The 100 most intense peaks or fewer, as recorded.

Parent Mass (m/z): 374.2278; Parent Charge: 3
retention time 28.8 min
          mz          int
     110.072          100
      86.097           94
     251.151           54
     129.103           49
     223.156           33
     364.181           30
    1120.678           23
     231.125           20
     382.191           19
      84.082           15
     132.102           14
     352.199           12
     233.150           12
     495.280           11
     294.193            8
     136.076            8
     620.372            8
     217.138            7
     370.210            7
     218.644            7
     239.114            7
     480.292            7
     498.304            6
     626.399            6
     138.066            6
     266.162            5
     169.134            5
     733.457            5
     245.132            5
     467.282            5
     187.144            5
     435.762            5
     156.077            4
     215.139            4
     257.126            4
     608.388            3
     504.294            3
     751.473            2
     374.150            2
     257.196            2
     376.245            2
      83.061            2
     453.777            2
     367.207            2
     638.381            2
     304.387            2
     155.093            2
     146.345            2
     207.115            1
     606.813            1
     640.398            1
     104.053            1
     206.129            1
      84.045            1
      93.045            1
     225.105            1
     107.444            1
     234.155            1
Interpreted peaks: 110.07 is H immonium, 86.10 is L/I immonium, 251.15 is b2, 223.16 is a2, 364.18 is b3-H2O, 382.19 is b3, 84.08 is K-NH3 immonium, 132.10 is y1, 352.20 is y3-H2O, 233.15 is y2, 495.28 is b4, 217.14 is LM-CO internal, 370.21 is y3, 239.11 is HT internal, 480.29 is y4-H2O, 498.30 is y4, 626.40 is y5, 266.16 is KH internal, 733.46 is b6-H2O, 245.13 is LM internal, 467.28 is a4, 435.76 is y7^2+, 215.14 is y2-H2O, 608.39 is y5-H2O, 751.47 is b6, 257.20 is KK internal, 367.21 is KHT internal, 104.05 is M immonium, 234.16 is y2 iso1
Sequence: HLMIKKHTL
Match probability: 99%
Competing matches: none
Chemical formula: C51H89N15O11S
Precursor error: +2.6 ppm
Share of listed intensity explained: 73%
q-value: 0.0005
From protein: Synphilin-1 (SNCAIP, Q9Y6H5)
Species: Homo sapiens
Neutral mass: 1119.662 Da

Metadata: This sample is of Homo sapiens origin. Sample conditions: extract: MHC class I immunoprecipitated peptides. Protease digestion: not performed. The experiment used orbitrap as its mass spectrometer.